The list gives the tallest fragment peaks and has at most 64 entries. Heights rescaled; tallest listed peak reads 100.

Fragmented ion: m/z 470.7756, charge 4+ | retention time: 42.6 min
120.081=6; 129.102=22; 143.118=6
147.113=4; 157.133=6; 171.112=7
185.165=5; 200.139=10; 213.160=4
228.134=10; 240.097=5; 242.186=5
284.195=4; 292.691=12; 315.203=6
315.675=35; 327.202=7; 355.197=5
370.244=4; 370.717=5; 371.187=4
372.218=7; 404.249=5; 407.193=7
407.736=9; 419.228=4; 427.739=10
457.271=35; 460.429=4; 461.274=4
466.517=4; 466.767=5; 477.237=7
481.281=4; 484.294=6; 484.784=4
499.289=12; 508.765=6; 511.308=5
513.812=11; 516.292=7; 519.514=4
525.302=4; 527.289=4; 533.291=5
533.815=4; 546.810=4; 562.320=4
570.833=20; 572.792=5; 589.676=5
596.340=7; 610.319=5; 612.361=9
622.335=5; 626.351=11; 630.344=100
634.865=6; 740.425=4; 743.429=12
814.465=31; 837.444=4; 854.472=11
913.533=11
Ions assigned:
129.102  y1-H2O+
143.118  internal-VA-CO
147.113  y1+
171.112  internal-VA
185.165  internal-LV-CO
200.139  internal-NL-CO
213.160  internal-LV
228.134  internal-NL
242.186  b2+
284.195  internal-LVA
315.675  y5++
327.202  internal-NLV
355.197  internal-PEK
370.244  b3+
370.717  b6++
372.218  y6++
404.249  y3+
407.736  y7++
419.228  b7-NH3++
427.739  b7++
457.271  y8++
461.274  y12+++
466.517  precursor-NH3++++
466.767  precursor-NH3++++ iso1
499.289  b4+
513.812  y9++
525.302  b9-NH3++
533.291  y4+
533.815  b9++
562.320  y10-NH3++
570.833  y10++
589.676  y15+++
626.351  y11-NH3++
630.344  y5+
634.865  y11++
740.425  b6+
743.429  y6+
814.465  y7+
837.444  b7-NH3+
854.472  b7+
913.533  y8+
Shortlist: {"LKQELQNLVAIPEKEK": "high, 99%"}
Molecular formula: C84H146N22O26 | Matched intensity: 78% | Backbone bonds with an ion: 14 of 15 | Protein match: bMERB domain-containing protein 1 (BMERB1, Q96MC5) | Protein positions: 90-105 | Stretches of unproven order: K14-E15

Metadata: The specimen is from Homo sapiens. Precursors were fragmented using HCD.